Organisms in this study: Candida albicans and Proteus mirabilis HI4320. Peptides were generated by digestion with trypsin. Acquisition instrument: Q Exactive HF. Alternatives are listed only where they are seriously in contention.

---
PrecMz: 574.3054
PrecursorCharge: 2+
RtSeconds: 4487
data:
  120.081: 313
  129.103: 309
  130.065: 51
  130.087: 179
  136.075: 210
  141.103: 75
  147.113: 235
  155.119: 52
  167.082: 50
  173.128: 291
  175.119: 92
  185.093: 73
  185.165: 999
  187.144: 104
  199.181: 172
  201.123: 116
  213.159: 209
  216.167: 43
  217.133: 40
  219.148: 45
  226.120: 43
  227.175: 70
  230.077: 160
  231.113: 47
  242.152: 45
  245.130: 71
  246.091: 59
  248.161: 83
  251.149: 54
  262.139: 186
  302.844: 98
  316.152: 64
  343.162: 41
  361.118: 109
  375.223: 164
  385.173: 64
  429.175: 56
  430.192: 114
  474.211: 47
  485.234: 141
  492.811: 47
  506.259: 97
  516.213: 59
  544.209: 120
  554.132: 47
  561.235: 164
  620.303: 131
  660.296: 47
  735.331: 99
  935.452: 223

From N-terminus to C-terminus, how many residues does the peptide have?
10 residues in total.

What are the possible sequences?
1) IVSLDNMIDK | 0.99

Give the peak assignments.
y1+ (147.113), y2+ (262.139), y3+ (375.223), y4+ (506.259), y5+ (620.303), y6+ (735.331), y8+ (935.452), b2+ (213.159), y1-H2O+ (129.103), y1-NH3+ (130.087), a2+ (185.165), internal-SLD (316.152), internal-LDN (343.162), internal-DNM (361.118), internal-SLDN (430.192)